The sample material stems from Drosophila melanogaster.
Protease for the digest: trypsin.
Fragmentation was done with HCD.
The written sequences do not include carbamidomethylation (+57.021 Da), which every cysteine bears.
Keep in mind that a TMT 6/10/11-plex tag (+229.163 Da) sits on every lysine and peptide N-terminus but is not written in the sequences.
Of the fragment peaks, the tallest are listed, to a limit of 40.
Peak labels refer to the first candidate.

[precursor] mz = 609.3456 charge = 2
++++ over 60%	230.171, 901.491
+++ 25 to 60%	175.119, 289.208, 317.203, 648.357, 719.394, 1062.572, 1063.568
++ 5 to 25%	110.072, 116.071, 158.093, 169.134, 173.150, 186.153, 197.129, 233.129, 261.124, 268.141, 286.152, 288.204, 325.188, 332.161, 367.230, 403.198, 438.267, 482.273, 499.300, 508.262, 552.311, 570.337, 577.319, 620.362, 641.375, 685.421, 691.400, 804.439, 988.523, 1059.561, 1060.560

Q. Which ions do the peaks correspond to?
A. 175.119 = y1; 499.300 = y4; 570.337 = y5; 641.375 = y6; 804.439 = y7; 901.491 = y8; 317.203 = b1; 577.319 = b3; 648.357 = b4; 719.394 = b5; 158.093 = y1-17; 286.152 = y2-17; 482.273 = y4-17; 289.208 = a1; 620.362 = a4; 691.400 = a5; 169.134 = int PV-28; 197.129 = int PV; 233.129 = int PY-28; 261.124 = int PY; 325.188 = int PVQ; 332.161 = int PYA; 403.198 = int PYAA; 230.171 = cleaved tag

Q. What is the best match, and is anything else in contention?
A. SPYAAPVQR (almost certain)

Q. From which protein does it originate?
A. Methylcytosine dioxygenase TET (Tet, M9NEY8), residues 879 to 887.

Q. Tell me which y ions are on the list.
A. y1, y4, y5, y6, y7 and y8.

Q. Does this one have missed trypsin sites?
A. Zero missed sites.

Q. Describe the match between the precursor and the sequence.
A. The calculated m/z equals 609.3456; accordingly, the error equals -0.1 ppm.